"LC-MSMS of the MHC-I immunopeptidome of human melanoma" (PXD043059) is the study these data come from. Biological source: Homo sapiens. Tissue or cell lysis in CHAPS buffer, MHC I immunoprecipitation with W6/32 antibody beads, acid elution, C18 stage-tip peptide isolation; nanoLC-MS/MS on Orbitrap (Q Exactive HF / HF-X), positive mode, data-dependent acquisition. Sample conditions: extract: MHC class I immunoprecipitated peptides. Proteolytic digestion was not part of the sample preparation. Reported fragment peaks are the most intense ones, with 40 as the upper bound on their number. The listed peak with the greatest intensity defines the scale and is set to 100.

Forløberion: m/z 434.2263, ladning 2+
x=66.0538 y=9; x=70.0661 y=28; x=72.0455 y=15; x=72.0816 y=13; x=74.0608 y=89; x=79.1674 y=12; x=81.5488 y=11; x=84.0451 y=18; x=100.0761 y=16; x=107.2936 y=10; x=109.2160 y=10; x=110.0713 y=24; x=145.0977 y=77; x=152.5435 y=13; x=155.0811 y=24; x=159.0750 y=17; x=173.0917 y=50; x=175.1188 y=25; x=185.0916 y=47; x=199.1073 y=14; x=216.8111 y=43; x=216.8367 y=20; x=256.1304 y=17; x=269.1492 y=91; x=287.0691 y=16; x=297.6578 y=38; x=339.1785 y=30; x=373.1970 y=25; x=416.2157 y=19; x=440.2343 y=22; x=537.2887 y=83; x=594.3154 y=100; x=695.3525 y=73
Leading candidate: ATTGPGAHR
ID confidence: near certain
Alternatives: none
Chemical formula: C35H58N14O12; Precursor error: +2.5 ppm; Intensity explained: 72%; Backbone bonds with an ion: 5 of 8; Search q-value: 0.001; Source protein: Structure-specific endonuclease subunit SLX4 (SLX4, Q8IY92); Taxon: Homo sapiens; Neutral mass: 866.438 Da
Marked peaks: y_6+ (594.3154) | y_5++ (269.1492) | Imm-T (74.0608) | y_5+ (537.2887) | a_2+ (145.0977) | y_7+ (695.3525) | b_2+ (173.0917) | y_6++ (297.6578) | y_7-H2O++ (339.1785) | Imm-P (70.0661) | y_1+ (175.1188) | b_2-H2O+ (155.0811) | Imm-H (110.0713) | y_4+ (440.2343) | internal TG (159.0750) | b_3-H2O+ (256.1304)